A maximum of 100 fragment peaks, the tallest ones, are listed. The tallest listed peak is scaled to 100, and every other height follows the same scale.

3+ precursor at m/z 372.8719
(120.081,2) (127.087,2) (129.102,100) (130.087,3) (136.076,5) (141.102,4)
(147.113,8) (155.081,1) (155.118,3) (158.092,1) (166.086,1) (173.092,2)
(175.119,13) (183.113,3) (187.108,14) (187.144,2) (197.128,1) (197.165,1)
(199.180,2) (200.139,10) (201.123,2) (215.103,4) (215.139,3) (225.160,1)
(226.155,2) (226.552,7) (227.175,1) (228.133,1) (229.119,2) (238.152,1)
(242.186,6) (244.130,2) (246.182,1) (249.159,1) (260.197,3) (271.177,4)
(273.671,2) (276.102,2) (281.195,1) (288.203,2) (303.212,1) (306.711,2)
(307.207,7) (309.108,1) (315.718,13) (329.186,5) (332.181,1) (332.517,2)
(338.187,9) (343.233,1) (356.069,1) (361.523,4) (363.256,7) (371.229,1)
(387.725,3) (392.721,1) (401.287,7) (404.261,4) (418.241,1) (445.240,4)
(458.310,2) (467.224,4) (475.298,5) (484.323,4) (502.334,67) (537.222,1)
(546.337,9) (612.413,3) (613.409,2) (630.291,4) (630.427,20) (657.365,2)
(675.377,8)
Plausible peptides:
- NIDVEAATRK, probability 99%
Formula: C46H81N15O17
Theoretical neutral mass: 1115.5935 Da
Matched intensity: 38%
Cleavages seen: 8 of 9
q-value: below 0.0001
Taxon: Fervidobacterium pennivorans
Residues the ladder does not order: N1-I2
Peak labels: 129.102 [y1-H2O+], 200.139 [a2+], 546.337 [y5+], 675.377 [y6+], 147.113 [y1+], 329.186 [y6-H2O++], 475.298 [y4+], 445.240 [y8++], 404.261 [y3+], 130.087 [y1-NH3+], 387.725 [y7++], 273.671 [y5++], 657.365 [y6-H2O+], 228.133 [b2+], 303.212 [y2+], 238.152 [y4++]

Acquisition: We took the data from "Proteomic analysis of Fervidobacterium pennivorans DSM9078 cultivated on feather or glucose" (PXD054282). The biological material was derived from Fervidobacterium pennivorans DSM 9078. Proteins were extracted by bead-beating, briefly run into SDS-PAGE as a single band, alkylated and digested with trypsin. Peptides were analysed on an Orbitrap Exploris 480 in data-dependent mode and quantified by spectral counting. Experimental condition: strain: DSM 9078; genome: CP003260. For digestion, trypsin was used. Acquisition was done on Orbitrap Exploris 480.